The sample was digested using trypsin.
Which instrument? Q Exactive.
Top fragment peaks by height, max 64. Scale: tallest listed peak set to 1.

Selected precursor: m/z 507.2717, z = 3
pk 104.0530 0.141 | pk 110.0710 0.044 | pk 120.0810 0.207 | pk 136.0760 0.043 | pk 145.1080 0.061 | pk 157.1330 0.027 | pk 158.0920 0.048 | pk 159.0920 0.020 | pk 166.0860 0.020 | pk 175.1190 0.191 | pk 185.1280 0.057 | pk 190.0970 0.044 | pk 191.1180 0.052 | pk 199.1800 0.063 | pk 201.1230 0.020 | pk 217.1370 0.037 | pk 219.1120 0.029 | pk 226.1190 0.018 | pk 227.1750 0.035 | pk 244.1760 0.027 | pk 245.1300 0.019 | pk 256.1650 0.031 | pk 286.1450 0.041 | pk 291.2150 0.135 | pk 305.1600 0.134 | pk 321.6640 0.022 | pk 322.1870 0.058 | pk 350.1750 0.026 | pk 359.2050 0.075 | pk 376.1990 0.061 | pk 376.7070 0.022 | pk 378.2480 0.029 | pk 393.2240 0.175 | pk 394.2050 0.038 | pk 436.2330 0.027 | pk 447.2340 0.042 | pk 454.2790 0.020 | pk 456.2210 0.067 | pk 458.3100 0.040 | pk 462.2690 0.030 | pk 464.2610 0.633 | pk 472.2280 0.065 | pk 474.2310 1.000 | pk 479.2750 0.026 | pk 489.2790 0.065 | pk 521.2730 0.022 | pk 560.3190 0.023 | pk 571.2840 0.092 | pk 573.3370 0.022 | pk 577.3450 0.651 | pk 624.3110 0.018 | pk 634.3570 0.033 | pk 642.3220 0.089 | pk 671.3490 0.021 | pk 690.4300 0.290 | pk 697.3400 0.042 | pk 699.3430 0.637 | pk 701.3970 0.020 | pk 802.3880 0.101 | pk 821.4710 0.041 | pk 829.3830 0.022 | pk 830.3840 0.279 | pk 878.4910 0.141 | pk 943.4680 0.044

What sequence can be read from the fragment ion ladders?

The precursor is at m/z 507.2717, its charge is 3+, and its neutral mass is 1518.793 Da.

y-ion series, C-terminus onward, starting at 19.018 (water plus a proton):
y1 175.1190: +156.1012 = R
y2 322.1870: +147.0680 = F
y3 393.2240: +71.0370 = A
y4 464.2610: +71.0370 = A
y5 577.3450: +113.0840 = L/I
y6 690.4300: +113.0850 = L/I
y7 821.4710: +131.0410 = M
y8 878.4910: +57.0200 = G
From the last y ion to the whole peptide (MH+): 641.31 = a stretch of undetermined residues

b-ion ladder, read starting at the N-terminus, from a single proton (1.007):
b1 244.1760: +243.1687 = V with the terminal +144.10
b2 359.2050: +115.0290 = D
b3 474.2310: +115.0260 = D
b4 571.2840: +97.0530 = P
b5 642.3220: +71.0380 = A
b6 699.3430: +57.0210 = G
b7 830.3840: +131.0410 = M
b8 943.4680: +113.0840 = L/I

Match = (itraq4)-VDDPAGMLLAAFR, mass (calc.) = 1518.799 Da. The mass differences alone cannot distinguish L from I.

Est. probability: 99%
Annotated peaks: 104.05 is imm(M); 120.08 is imm(F); 145.11 is cleaved tag; 157.13 is internal-LA-CO; 158.09 is y1-NH3; 175.12 is y1; 185.13 is internal-LA; 191.12 is internal-AF-CO; 199.18 is internal-LL-CO; 217.14 is internal-ML-CO; 219.11 is internal-AF; 226.12 is internal-PAG; 227.18 is internal-LL; 244.18 is b1; 245.13 is internal-ML; 256.17 is internal-LAA; 305.16 is y2-NH3; 322.19 is y2; 359.21 is b2; 376.20 is y3-NH3; 393.22 is y3; 447.23 is y4-NH3; 456.22 is b3-H2O; 464.26 is y4; 474.23 is b3; 560.32 is y5-NH3; 571.28 is b4; 577.35 is y5; 624.31 is b5-H2O; 642.32 is b5; 671.35 is a6; 690.43 is y6; 699.34 is b6; 802.39 is a7; 821.47 is y7; 830.38 is b7; 878.49 is y8; 943.47 is b8